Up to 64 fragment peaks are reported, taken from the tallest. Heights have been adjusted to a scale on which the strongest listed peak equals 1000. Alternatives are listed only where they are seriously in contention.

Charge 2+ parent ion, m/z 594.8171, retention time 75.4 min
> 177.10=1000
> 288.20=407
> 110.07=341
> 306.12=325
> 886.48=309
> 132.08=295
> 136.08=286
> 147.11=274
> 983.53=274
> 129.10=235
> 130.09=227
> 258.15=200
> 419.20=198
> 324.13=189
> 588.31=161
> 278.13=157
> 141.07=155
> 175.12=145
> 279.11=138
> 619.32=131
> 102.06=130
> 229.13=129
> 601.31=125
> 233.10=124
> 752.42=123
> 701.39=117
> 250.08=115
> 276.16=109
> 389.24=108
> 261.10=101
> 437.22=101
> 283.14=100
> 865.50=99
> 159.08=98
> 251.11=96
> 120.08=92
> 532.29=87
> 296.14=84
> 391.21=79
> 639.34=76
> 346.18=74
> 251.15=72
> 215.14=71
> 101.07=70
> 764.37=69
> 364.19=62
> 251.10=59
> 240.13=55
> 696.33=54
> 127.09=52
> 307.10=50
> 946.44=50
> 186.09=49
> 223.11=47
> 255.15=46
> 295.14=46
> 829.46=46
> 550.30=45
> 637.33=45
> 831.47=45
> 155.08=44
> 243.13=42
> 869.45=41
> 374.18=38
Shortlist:
- (+57.02)-EHLLSYLEK, probability 0.40
- EH(+57.02)LLSYLEK, probability 0.25
- E(+57.02)HLLSYLEK, probability 0.10
Neutral mass: 1187.620 Da
Matched peaks for the first candidate: 102.06 is Imm-E, 110.07 is Imm-H, 129.10 is y1-H2O, 130.09 is y1-NH3, 136.08 is Imm-Y, 147.11 is y1, 159.08 is a1, 258.15 is y2-H2O, 276.16 is y2, 296.14 is a2, 306.12 is b2-H2O, 324.13 is b2, 346.18 is internal LSY-H2O, 364.19 is internal LSY, 389.24 is y3, 419.20 is b3-H2O, 437.22 is b3, 532.29 is b4-H2O, 550.30 is b4, 619.32 is b5-H2O, 637.33 is b5, 639.34 is y5, 752.42 is y6, 865.50 is y7

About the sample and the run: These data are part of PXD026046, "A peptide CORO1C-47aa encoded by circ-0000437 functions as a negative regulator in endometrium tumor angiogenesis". The sample is from Homo sapiens. Proteins bound to the tagged peptide were pulled down from two endometrial cancer cell lines with anti-HA antibody and compared with IgG control pull-downs to find interaction partners. The sample: strain: Ishikawa; material: cells; treatment: anti-HA immunoprecipitation. Digestion was done with trypsin. Fragmentation: HCD; instrument: LTQ Orbitrap Elite.